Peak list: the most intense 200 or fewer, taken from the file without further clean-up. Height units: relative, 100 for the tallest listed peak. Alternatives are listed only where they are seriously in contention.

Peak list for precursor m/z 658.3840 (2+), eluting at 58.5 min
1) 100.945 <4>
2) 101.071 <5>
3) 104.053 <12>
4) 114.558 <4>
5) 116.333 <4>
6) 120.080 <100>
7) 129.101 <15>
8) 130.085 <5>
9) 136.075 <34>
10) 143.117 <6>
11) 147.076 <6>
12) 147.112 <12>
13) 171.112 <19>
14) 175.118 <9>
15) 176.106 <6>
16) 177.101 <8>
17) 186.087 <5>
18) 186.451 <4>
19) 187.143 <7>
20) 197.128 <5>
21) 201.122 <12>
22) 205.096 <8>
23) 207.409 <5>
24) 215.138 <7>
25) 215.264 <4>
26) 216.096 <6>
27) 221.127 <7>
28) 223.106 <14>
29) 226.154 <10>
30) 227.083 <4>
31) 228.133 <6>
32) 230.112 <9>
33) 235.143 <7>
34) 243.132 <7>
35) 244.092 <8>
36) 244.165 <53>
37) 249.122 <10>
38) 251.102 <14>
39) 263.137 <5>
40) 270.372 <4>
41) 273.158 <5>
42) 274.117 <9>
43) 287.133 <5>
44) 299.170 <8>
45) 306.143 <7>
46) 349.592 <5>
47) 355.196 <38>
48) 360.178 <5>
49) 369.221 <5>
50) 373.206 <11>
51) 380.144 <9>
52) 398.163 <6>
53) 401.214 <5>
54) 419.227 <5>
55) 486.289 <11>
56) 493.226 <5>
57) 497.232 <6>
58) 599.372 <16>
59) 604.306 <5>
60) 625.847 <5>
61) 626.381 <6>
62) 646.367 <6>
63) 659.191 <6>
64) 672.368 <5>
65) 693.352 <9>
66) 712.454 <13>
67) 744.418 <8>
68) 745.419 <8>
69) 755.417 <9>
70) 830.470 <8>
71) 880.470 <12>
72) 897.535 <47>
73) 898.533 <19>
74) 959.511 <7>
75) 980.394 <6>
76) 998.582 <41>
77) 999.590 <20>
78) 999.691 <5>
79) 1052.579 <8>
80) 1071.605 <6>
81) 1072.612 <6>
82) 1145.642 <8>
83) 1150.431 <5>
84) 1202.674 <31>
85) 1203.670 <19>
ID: IGFTGQLLIEPK
Estimated confidence: near certain, 99%
Other contenders: none found
Modifications: none; Chemical formula: C62H102N14O17; Explained intensity: 62%; From protein: Xylose isomerase (LOC116290900, A0A6P8HMK7); Residues: 243-254; Observed mass: 1314.753 Da
Ion assignments: 120.080 is imm. F, 244.165 is y2, 897.535 is y8, 998.582 is y9, 355.196 is y3-H2O, 1202.674 is y11, 999.590 is y9 iso1, 171.112 is b2, 898.533 is y8 iso1, 1203.670 is y11 iso1, 599.372 is y5, 129.101 is y1-H2O, 712.454 is y6, 147.112 is y1, 373.206 is y3, 486.289 is y4, 249.122 is internal-FT, 226.154 is y2-H2O, 1145.642 is y10, 177.101 is internal-GF-CO, 299.170 is internal-GQL, 205.096 is internal-GF, 830.470 is b8, 221.127 is internal-FT-CO, 306.143 is internal-GFT, 215.138 is internal-IE-CO, 243.132 is internal-IE, 143.117 is a2, 287.133 is internal-TGQ, 401.214 is b4-H2O, 604.306 is b6, 186.087 is internal-GQ, 419.227 is b4, 130.085 is y1-NH3, 101.071 is imm. Q

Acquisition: The sample comes from Actinia fragacea. The sample: extract: SDT buffer protein extract, trypsin digest. Protease for the digest: trypsin. MS used: Q Exactive HF.